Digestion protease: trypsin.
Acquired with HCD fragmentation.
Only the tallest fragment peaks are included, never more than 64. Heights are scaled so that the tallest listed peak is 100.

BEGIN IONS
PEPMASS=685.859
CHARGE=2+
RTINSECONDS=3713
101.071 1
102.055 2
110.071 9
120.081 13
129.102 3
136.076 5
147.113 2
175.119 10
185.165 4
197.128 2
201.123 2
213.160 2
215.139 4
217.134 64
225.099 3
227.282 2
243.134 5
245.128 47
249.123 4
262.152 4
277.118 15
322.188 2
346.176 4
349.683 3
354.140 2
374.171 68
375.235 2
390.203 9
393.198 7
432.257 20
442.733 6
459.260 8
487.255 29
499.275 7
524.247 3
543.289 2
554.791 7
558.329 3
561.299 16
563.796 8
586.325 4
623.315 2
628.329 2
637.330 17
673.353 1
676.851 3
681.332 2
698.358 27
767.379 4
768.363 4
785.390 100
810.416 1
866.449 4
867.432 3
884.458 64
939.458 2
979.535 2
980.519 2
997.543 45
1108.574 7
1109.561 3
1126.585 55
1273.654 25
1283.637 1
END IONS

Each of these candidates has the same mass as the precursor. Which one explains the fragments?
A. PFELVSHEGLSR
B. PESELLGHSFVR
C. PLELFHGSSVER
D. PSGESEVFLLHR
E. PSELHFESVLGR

Choose A, PFELVSHEGLSR. The counts of b and y ions that match are 25 for A, 3 for B, 3 for C, 3 for D and 3 for E.

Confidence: confident, 99%
Peaks accounted for: 102.06: E immonium, 110.07: H immonium, 120.08: F immonium, 175.12: y1, 185.17: int(LV-CO), 201.12: int(LS), 213.16: int(LV), 215.14: int(EL-CO), 217.13: a2, 225.10: int(SH), 243.13: int(EL), 245.13: b2, 249.12: int(FE-CO), 262.15: y2, 277.12: int(FE), 346.18: a3, 349.68: y6^2, 354.14: int(SHE), 374.17: b3, 375.24: y3, 390.20: int(FEL), 393.20: y7^2, 432.26: y4, 442.73: y8^2, 459.26: a4, 487.26: b4, 499.28: y9^2, 543.29: y5-H2O, 554.79: y10-H2O^2, 558.33: a5, 561.30: y5, 563.80: y10^2, 586.33: b5, 628.33: y11-H2O^2, 637.33: y11^2, 673.35: b6, 676.85: parent-H2O^2, 681.33: y6-NH3, 698.36: y6, 767.38: y7-H2O, 768.36: y7-NH3, 785.39: y7, 810.42: b7, 866.45: y8-H2O, 867.43: y8-NH3, 884.46: y8, 939.46: b8, 979.54: y9-H2O, 980.52: y9-NH3, 997.54: y9, 1108.57: y10-H2O, 1109.56: b10, 1126.59: y10, 1273.65: y11